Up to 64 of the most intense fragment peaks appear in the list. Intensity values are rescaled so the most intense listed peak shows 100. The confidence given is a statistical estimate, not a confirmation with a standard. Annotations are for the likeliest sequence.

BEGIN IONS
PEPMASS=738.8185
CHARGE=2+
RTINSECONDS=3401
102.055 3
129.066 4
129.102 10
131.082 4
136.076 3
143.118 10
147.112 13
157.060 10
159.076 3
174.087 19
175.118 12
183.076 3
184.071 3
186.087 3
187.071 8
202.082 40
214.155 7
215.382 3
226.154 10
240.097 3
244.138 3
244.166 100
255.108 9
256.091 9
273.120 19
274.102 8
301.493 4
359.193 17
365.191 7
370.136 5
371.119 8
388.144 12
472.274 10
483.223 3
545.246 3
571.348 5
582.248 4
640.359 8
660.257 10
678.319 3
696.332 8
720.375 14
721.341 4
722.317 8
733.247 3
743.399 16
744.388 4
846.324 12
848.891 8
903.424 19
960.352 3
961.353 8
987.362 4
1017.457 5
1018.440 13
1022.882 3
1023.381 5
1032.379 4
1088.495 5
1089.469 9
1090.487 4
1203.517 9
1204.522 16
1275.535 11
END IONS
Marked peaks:
129.102 y1-H2O
131.082 int. SA-CO
147.112 y1
159.076 int. SA
174.087 a2
184.071 b2-H2O
187.071 int. AD
202.082 b2
226.154 y2-H2O
244.166 y2
255.108 b3-H2O
256.091 b3-NH3
273.120 b3
274.102 int. SAD
359.193 y3
370.136 b4-H2O
371.119 b4-NH3
388.144 b4
472.274 y4
545.246 y10++
571.348 y5
743.399 y7
903.424 y8
987.362 b10-H2O
1018.440 y9
1089.469 y10
1204.522 y11
1275.535 y12
Proposed peptide: NSADAN(+0.98)C(+57.02)GDVIDPK
Certainty: almost certain
Mods: deamidation on N6 and carbamidomethylation on C7; Molecular formula: C58H93N17O26S; Precursor mass error: +1.8 ppm; Neutral mass: 1475.622 Da; Stretches of unproven order: N1-S2, G8-D9

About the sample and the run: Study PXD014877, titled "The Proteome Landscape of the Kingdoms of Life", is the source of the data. Experimental condition: organism: Gallus gallus; fraction: high-pH fraction 7. Proteins were subjected to digestion with trypsin. MS instrument: Q Exactive | fragmentation: HCD.